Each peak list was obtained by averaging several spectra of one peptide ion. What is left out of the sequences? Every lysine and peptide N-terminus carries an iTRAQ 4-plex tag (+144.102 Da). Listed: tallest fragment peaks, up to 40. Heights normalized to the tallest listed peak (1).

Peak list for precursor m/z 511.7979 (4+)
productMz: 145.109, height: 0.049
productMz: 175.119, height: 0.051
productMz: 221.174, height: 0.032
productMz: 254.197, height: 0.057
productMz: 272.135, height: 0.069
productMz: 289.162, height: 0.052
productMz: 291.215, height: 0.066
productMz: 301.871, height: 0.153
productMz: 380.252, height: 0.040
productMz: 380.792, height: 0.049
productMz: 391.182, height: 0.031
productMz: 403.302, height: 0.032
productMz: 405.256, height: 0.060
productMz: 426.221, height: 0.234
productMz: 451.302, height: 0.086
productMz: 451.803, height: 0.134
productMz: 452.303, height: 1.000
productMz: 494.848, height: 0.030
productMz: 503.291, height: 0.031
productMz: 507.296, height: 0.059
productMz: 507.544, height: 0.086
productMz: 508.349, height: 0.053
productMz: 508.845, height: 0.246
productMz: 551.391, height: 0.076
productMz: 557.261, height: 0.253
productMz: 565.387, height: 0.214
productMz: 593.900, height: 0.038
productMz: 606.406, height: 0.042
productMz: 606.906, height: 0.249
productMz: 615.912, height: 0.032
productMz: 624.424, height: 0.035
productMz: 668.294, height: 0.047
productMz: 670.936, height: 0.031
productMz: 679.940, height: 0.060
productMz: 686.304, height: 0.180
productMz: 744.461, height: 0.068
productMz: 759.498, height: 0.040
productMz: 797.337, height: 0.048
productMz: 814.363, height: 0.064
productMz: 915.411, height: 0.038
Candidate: KKVDILTQEMHNR
Confidence: firm
Molecular formula: C80[13C]9H154N25[15N]3O24S | Calculated monoisotopic mass: 2043.1624 Da | Matched intensity: 76% | Bond coverage: 9 of 12
Peaks accounted for:
452.303  b(4) 2+
557.261  y(4)
606.906  b(7)-H2O 2+
508.845  b(5) 2+
426.221  y(3)
565.387  b(6) 2+
686.304  y(5)
301.871  b(4) 3+
507.544  precursor-NH3 4+
744.461  b(9) 2+
814.363  y(6)
679.940  b(8) 2+
507.296  precursor-H2O 4+
289.162  y(2)
175.119  y(1)
145.109  cleaved tag
797.337  y(6)-NH3
668.294  y(5)-H2O
915.411  y(7)
615.912  b(7) 2+
670.936  b(8)-H2O 2+

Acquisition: Taxonomy: Plasmodium falciparum. Dissociation method: HCD.